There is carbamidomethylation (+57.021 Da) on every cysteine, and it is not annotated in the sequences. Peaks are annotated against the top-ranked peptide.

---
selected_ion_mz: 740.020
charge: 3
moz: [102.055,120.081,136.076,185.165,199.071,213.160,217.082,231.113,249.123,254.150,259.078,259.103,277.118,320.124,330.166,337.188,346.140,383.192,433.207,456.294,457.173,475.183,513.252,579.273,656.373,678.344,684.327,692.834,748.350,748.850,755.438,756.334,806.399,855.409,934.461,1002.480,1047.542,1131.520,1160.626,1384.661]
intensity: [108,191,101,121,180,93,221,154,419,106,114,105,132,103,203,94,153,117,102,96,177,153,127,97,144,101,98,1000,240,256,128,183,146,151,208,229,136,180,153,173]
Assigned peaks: 692.834 -> y12^2; 249.123 -> a2; 748.850 -> y13-NH3^2; 748.350 -> y13-H2O^2; 1002.480 -> y8; 217.082 -> SE internal; 330.166 -> SEL internal; 120.081 -> immonium F; 756.334 -> y6; 1131.520 -> y9; 199.071 -> SE-H2O internal; 1384.661 -> y12; 346.140 -> b3-H2O; 475.183 -> b4-H2O; 855.409 -> y7; 277.118 -> b2; 513.252 -> y4; 185.165 -> LV-CO internal; 383.192 -> VEPG internal; 102.055 -> a1; 254.150 -> PGV internal; 433.207 -> GVEF internal; 684.327 -> y12-NH3^2; 213.160 -> LV internal
Candidate: EFSELVEPGVEFVQDNHSR [90%]
Formula: C97H144N26O34
Monoisotopic mass: 2217.0338 Da
Explained intensity: 71%
Backbone bonds with an ion: 7 of 18
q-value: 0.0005
Taxon: Burkholderia thailandensis
Order not fixed by the main ion series: E1-F2, S3-E7, P8-V10, Q14-D15, N16-R19

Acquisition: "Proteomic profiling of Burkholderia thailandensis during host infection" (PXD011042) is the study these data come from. The study covers Homo sapiens and Burkholderia thailandensis. Recorded for this sample: extract: total lysate (input); fraction: gel band 9. The peptides result from digestion with trypsin. The measurements were made on Q Exactive.